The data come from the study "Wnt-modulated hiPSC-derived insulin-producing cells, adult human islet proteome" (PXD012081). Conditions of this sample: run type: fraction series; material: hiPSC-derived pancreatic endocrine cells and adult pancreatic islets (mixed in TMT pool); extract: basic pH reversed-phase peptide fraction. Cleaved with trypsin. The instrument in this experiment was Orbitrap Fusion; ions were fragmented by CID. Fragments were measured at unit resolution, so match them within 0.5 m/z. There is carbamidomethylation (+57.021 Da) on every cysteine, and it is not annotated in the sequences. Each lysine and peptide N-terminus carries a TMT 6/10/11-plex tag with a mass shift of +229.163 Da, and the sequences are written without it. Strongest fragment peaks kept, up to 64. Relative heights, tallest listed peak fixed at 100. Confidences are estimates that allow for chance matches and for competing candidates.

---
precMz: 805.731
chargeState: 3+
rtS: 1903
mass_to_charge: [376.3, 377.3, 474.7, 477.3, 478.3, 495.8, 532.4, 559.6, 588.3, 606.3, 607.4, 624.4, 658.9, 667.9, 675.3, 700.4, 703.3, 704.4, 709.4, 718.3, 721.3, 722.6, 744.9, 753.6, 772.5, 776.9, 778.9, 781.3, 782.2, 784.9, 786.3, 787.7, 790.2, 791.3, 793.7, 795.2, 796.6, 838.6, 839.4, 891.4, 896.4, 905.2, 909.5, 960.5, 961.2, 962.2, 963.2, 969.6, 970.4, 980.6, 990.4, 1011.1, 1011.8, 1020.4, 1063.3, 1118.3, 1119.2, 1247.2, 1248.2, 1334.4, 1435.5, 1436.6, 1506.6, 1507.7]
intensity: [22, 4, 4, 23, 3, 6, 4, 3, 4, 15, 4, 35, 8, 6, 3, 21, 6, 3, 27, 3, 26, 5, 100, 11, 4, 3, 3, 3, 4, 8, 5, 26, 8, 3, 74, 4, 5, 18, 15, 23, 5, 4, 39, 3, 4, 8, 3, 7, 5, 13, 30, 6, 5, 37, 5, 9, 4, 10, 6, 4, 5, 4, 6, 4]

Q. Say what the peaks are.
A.
376.3,y1
377.3,y1+i
477.3,y2
478.3,y2+i
588.3,y3-H2O
606.3,y3
607.4,y3+i
624.4,b9²⁺
658.9,b10-H2O²⁺
667.9,b10²⁺
675.3,b4
703.3,y4-H2O
704.4,y4-H2O+i
709.4,b11-H2O²⁺
718.3,b11²⁺
721.3,y4
744.9,b12-H2O²⁺
839.4,b14-H2O²⁺ or b14-NH3²⁺
891.4,b6
896.4,b15-H2O²⁺
909.5,y6
980.6,y7
990.4,b7
1020.4,b17²⁺
1435.5,b11
1436.6,b11+i
1506.6,b12

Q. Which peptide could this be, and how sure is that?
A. TQTDSEVQESTATSDETK
How sure: confident, 99%

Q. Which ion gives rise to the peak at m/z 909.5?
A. m/z 909.5 represents y6, namely the last 6 residues (TSDETK), charge 1+.

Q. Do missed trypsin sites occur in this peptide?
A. No missed sites.